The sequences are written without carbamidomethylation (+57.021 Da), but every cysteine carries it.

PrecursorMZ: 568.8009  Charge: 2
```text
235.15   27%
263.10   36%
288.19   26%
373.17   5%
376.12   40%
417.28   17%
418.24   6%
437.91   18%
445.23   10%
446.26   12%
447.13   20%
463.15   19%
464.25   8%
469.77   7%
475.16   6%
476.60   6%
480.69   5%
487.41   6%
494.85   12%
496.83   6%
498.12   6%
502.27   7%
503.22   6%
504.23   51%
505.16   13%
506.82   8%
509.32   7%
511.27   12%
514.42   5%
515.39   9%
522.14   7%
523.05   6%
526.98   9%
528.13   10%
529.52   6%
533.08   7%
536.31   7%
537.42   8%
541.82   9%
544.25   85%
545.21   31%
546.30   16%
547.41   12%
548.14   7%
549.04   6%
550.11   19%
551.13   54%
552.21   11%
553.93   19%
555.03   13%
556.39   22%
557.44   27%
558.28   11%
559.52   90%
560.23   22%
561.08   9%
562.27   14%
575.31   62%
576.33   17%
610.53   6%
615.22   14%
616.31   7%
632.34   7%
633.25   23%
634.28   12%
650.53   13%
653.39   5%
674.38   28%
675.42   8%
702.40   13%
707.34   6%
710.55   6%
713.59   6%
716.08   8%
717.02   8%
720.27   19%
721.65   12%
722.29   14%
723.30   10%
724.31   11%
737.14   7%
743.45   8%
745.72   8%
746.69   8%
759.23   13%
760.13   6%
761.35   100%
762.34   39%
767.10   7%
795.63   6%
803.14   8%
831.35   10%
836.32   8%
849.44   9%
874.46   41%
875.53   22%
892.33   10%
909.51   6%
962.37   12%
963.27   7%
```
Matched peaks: a2 = 235.15 | b2 = 263.10 | y2 = 288.19 | b3 = 376.12 | y3 = 417.28 | y3 isotope = 418.24 | y8^2+ = 437.91 | b4-H2O = 445.23 | b4 = 463.15 | b4 isotope = 464.25 | y4 = 504.23 | y4 isotope = 505.16 | y9^2+ = 511.27 | b5-H2O = 544.25 | b5-H2O isotope = 545.21 | p-H2O^2+ = 559.52 | b5 = 562.27 | y5 = 575.31 | y5 isotope = 576.33 | b6-H2O = 615.22 | b6-H2O isotope = 616.31 | b6 = 633.25 | b6 isotope = 634.28 | y6 = 674.38 | y6 isotope = 675.42 | b7-H2O = 702.40 | b7 = 720.27 | y7 = 761.35 | y7 isotope = 762.34 | b8-H2O = 831.35 | b8 = 849.44 | y8 = 874.46 | y8 isotope = 875.53 | b9 = 962.37 | b9 isotope = 963.27
Rank 1: DFISVASELR, 99%
Precursor error: -0.1 ppm | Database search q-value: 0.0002 | Protein: Protein disulfide-isomerase (KP509_01G011100, A0A8T2VI33) | Protein positions: 180-189 | Organism: Ceratopteris richardii

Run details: The analysed material came from Ceratopteris richardii. The protein sample was treated with trypsin for digestion. The instrument used was Orbitrap Fusion. The fragment scans are low resolution (about ±0.5 m/z).